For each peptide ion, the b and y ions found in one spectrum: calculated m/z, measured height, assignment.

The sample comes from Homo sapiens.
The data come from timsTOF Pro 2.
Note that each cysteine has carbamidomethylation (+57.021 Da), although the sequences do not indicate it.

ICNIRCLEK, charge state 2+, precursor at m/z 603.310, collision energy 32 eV
#1 274.122 / 0.759 "b2"
#2 276.155 / 0.851 "y2"
#3 388.165 / 1.000 "b3"
#4 389.239 / 0.471 "y3"
#5 549.270 / 0.811 "y4"
#6 657.350 / 0.132 "b5"
#7 705.371 / 0.483 "y5"
#8 817.381 / 0.483 "b6"
#9 818.455 / 0.718 "y6"
#10 930.465 / 0.299 "b7"
#11 932.498 / 0.523 "y7"
#12 1059.507 / 0.621 "b8"
#13 1092.529 / 0.448 "y8"

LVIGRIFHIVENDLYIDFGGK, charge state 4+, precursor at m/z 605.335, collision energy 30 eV
#1 408.224 / 0.731 "y4"
#2 468.793 / 0.853 "b8++"
#3 523.251 / 0.611 "y5"
#4 525.335 / 0.778 "b9++"
#5 571.280 / 0.517 "y10++"
#6 636.335 / 0.517 "y6"
#7 753.925 / 1.000 "b13++"
#8 799.398 / 0.477 "y7"
#9 799.519 / 0.121 "b7"
#10 810.467 / 0.570 "b14++"
#11 891.999 / 0.819 "b15++"
#12 912.483 / 0.665 "y8"
#13 1049.662 / 0.215 "b9"

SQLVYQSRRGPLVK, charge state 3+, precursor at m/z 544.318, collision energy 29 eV
#1 456.318 / 0.137 "y4"
#2 456.791 / 0.213 "y8++"
#3 520.820 / 0.186 "y9++"
#4 559.807 / 0.355 "b9++"
#5 588.318 / 0.224 "b10++"
#6 591.314 / 0.200 "b5"
#7 602.352 / 0.388 "y10++"
#8 651.886 / 0.774 "y11++"
#9 693.386 / 0.221 "b12++"
#10 708.428 / 1.000 "y12++"
#11 742.920 / 0.262 "b13++"
#12 772.457 / 0.281 "y13++"
#13 1175.628 / 0.080 "b10"

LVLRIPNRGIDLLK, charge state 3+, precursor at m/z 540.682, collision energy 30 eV
#1 260.197 / 0.062 "y2"
#2 298.218 / 0.095 "b5++"
#3 326.244 / 0.050 "b3"
#4 373.281 / 0.197 "y3"
#5 481.817 / 0.083 "b8++"
#6 482.345 / 0.154 "b4"
#7 488.308 / 0.079 "y4"
#8 513.309 / 0.094 "y9++"
#9 566.869 / 0.106 "b10++"
#10 569.851 / 0.072 "y10++"
#11 595.429 / 0.050 "b5"
#12 601.392 / 0.055 "y5"
#13 624.383 / 0.407 "b11++"
#14 658.413 / 0.103 "y6"
#15 680.925 / 1.000 "b12++"
#16 704.443 / 0.100 "y12++"
#17 737.467 / 0.732 "b13++"
#18 753.978 / 0.101 "y13++"
#19 806.525 / 0.036 "b7"
#20 1025.610 / 0.037 "y9"
#21 1138.694 / 0.038 "y10"
#22 1247.758 / 0.042 "b11"

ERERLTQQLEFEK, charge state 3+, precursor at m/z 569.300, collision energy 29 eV
#1 276.155 / 0.299 "y2"
#2 423.224 / 0.305 "y3"
#3 457.246 / 0.299 "b7++"
#4 521.275 / 0.368 "b8++"
#5 571.295 / 0.060 "b4"
#6 577.817 / 0.147 "b9++"
#7 642.339 / 0.736 "b10++"
#8 665.350 / 0.225 "y5"
#9 710.875 / 0.258 "y11++"
#10 715.873 / 0.299 "b11++"
#11 780.394 / 1.000 "b12++"
#12 788.926 / 0.237 "y12++"

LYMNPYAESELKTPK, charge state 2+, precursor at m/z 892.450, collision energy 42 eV
#1 244.166 / 0.792 "y2"
#2 277.155 / 0.673 "b2"
#3 345.213 / 1.000 "y3"
#4 473.308 / 0.852 "y4"
#5 522.238 / 0.921 "b4"
#6 586.392 / 0.752 "y5"
#7 802.467 / 0.812 "y7"
#8 931.509 / 0.396 "y8"
#9 982.434 / 0.089 "b8"
#10 1002.547 / 0.475 "y9"
#11 1262.663 / 0.614 "y11"
#12 1376.706 / 0.475 "y12"
#13 1507.746 / 0.505 "y13"

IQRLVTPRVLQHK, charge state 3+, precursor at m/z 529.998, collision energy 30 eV
#1 242.150 / 0.040 "b2"
#2 256.171 / 0.054 "b4++"
#3 284.172 / 0.069 "y2"
#4 305.705 / 0.062 "b5++"
#5 356.229 / 0.042 "b6++"
#6 398.251 / 0.081 "b3"
#7 412.230 / 0.037 "y3"
#8 439.272 / 0.089 "y7++"
#9 482.806 / 0.056 "b8++"
#10 489.796 / 0.050 "y8++"
#11 511.335 / 0.032 "b4"
#12 525.314 / 0.061 "y4"
#13 532.340 / 0.041 "b9++"
#14 539.330 / 0.029 "y9++"
#15 588.882 / 0.302 "b10++"
#16 595.872 / 0.072 "y10++"
#17 610.404 / 0.020 "b5"
#18 624.383 / 0.038 "y5"
#19 652.912 / 1.000 "b11++"
#20 673.923 / 0.057 "y11++"
#21 711.451 / 0.053 "b6"
#22 721.441 / 0.730 "b12++"
#23 737.952 / 0.043 "y12++"
#24 780.484 / 0.033 "y6"
#25 808.504 / 0.004 "b7"
#26 877.537 / 0.048 "y7"
#27 978.584 / 0.012 "y8"
#28 1063.673 / 0.036 "b9"
#29 1176.758 / 0.022 "b10"
#30 1190.737 / 0.025 "y10"
#31 1304.816 / 0.022 "b11"

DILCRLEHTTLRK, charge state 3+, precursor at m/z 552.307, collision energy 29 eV
#1 229.118 / 0.455 "b2"
#2 303.214 / 0.831 "y2"
#3 378.230 / 0.183 "y6++"
#4 416.298 / 0.916 "y3"
#5 499.293 / 0.141 "y8++"
#6 517.346 / 0.122 "y4"
#7 519.263 / 0.742 "b8++"
#8 577.344 / 0.554 "y9++"
#9 618.393 / 0.413 "y5"
#10 620.311 / 0.404 "b10++"
#11 657.359 / 0.530 "y10++"
#12 658.334 / 0.277 "b5"
#13 713.901 / 0.652 "y11++"
#14 755.452 / 0.352 "y6"
#15 770.443 / 0.530 "y12++"
#16 771.418 / 0.596 "b6"
#17 884.495 / 0.258 "y7"
#18 900.461 / 1.000 "b7"
#19 997.579 / 0.455 "y8"

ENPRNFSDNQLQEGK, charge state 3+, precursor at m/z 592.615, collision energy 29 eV
#1 204.134 / 0.064 "y2"
#2 231.121 / 0.126 "y4++"
#3 244.093 / 0.090 "b2"
#4 287.663 / 0.088 "y5++"
#5 333.177 / 0.349 "y3"
#6 351.693 / 0.224 "y6++"
#7 379.683 / 0.084 "b6++"
#8 408.714 / 0.042 "y7++"
#9 423.199 / 0.103 "b7++"
#10 461.235 / 0.488 "y4"
#11 466.228 / 0.109 "y8++"
#12 480.712 / 0.112 "b8++"
#13 497.247 / 0.115 "b4"
#14 509.744 / 0.099 "y9++"
#15 537.734 / 0.098 "b9++"
#16 574.320 / 1.000 "y5"
#17 583.278 / 0.092 "y10++"
#18 601.763 / 0.270 "b10++"
#19 611.290 / 0.046 "b5"
#20 640.299 / 0.099 "y11++"
#21 658.305 / 0.099 "b11++"
#22 702.378 / 0.348 "y6"
#23 718.350 / 0.057 "y12++"
#24 722.334 / 0.132 "b12++"
#25 758.358 / 0.070 "b6"
#26 766.876 / 0.981 "y13++"
#27 786.856 / 0.060 "b13++"
#28 815.366 / 0.067 "b14++"
#29 816.421 / 0.303 "y7"
#30 823.898 / 0.099 "y14++"
#31 845.390 / 0.038 "b7"
#32 931.448 / 0.326 "y8"
#33 960.417 / 0.173 "b8"
#34 1018.480 / 0.103 "y9"
#35 1074.460 / 0.152 "b9"
#36 1165.548 / 0.070 "y10"
#37 1202.518 / 0.140 "b10"
#38 1279.591 / 0.007 "y11"
#39 1315.603 / 0.047 "b11"

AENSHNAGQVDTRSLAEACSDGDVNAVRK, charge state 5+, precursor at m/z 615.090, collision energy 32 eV
#1 327.136 / 0.672 "b6++"
#2 343.719 / 0.629 "y6++"
#3 402.282 / 0.540 "y3"
#4 473.319 / 0.317 "y4"
#5 530.773 / 0.746 "y10++"
#6 539.221 / 0.370 "b5"
#7 587.362 / 0.698 "y5"
#8 610.788 / 0.048 "y11++"
#9 646.307 / 0.428 "y12++"
#10 653.264 / 0.296 "b6"
#11 686.431 / 0.614 "y6"
#12 710.828 / 1.000 "y13++"
#13 734.332 / 0.577 "b14++"
#14 746.346 / 0.709 "y14++"
#15 781.322 / 0.175 "b8"
#16 790.874 / 0.328 "b15++"
#17 801.458 / 0.063 "y7"
#18 826.393 / 0.772 "b16++"
#19 858.479 / 0.899 "y8"
#20 890.914 / 0.667 "b17++"
#21 926.433 / 0.614 "b18++"
#22 973.506 / 0.143 "y9"
#23 1060.538 / 0.296 "y10"
#24 1220.569 / 0.497 "y11"

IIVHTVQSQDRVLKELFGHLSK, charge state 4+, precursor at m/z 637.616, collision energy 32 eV
#1 227.175 / 0.568 "b2"
#2 234.145 / 0.510 "y2"
#3 282.679 / 0.044 "b5++"
#4 347.229 / 0.398 "y3"
#5 401.235 / 0.480 "y7++"
#6 463.303 / 0.325 "b4"
#7 465.756 / 0.850 "y8++"
#8 484.288 / 0.476 "y4"
#9 529.803 / 0.490 "y9++"
#10 541.309 / 1.000 "y5"
#11 564.350 / 0.296 "b5"
#12 639.352 / 0.670 "b11++"
#13 663.419 / 0.350 "b6"
#14 688.378 / 0.553 "y6"
#15 688.886 / 0.291 "b12++"
#16 745.428 / 0.471 "b13++"
#17 771.444 / 0.393 "y13++"
#18 791.477 / 0.437 "b7"
#19 801.462 / 0.490 "y7"
#20 809.475 / 0.277 "b14++"
#21 873.997 / 0.219 "b15++"
#22 878.509 / 0.388 "b8"
#23 878.989 / 0.437 "y15++"
#24 930.504 / 0.277 "y8"
#25 930.539 / 0.379 "b16++"
#26 943.018 / 0.500 "y16++"
#27 992.552 / 0.413 "y17++"
#28 1043.076 / 0.505 "y18++"
#29 1058.599 / 0.286 "y9"
#30 1111.606 / 0.388 "y19++"
#31 1121.595 / 0.315 "b10"

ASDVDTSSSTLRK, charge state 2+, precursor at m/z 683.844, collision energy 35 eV
#1 274.103 / 0.866 "b3"
#2 373.172 / 0.761 "b4"
#3 488.199 / 0.895 "b5"
#4 517.346 / 0.845 "y4"
#5 589.246 / 0.605 "b6"
#6 604.378 / 0.521 "y5"
#7 691.410 / 0.605 "y6"
#8 778.442 / 1.000 "y7"
#9 879.489 / 0.514 "y8"
#10 994.516 / 0.486 "y9"
#11 1093.585 / 0.528 "y10"
#12 1208.612 / 0.620 "y11"
#13 1220.575 / 0.394 "b12"